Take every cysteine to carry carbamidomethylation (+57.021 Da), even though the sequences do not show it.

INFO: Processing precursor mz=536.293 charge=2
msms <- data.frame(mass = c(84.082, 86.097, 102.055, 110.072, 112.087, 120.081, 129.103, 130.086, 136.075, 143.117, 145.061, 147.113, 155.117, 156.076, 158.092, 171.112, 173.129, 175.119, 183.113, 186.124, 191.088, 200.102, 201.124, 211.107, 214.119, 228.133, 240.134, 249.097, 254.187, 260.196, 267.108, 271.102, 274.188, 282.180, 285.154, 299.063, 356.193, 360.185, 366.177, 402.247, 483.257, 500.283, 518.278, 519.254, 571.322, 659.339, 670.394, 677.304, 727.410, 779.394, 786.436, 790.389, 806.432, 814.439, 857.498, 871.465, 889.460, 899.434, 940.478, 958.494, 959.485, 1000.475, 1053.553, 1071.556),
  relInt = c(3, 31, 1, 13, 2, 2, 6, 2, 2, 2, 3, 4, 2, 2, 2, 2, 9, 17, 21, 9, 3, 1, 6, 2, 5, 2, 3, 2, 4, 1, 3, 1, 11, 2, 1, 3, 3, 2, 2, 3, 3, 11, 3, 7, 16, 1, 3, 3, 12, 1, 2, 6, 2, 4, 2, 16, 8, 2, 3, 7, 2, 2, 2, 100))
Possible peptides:
1) LSGSGVAPEVR, 0.99
Intensity explained: 45%; Species: Streptomyces rimosus; Neutral mass: 1070.571 Da; Order not shown by the fragments: P8-E9
Assigned peaks:
ion	m/z
imm(L/I)	86.097
imm(E)	102.055
imm(R-NH3)	112.087
internal VA-CO	143.117
internal SG	145.061
y1-NH3	158.092
internal VA	171.112
a2	173.129
y1	175.119
b2-H2O	183.113
b2	201.124
internal GVA	228.133
b3-H2O	240.134
y2	274.188
b6-H2O	483.257
y4	500.283
y5	571.322
y6	670.394
y7	727.410
y8	814.439
y9	871.465
y10-H2O	940.478
y10	958.494

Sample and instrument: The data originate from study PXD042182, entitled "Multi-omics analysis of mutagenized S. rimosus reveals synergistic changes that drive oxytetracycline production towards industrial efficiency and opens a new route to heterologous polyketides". Biological source: Streptomyces rimosus subsp. rimosus. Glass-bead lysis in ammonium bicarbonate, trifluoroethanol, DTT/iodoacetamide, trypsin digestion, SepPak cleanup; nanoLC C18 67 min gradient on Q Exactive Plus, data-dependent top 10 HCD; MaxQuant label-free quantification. The sample: material: cells. Digestion of the proteins employed trypsin. Fragments with a clear isotope pattern were recalculated as singly charged ions.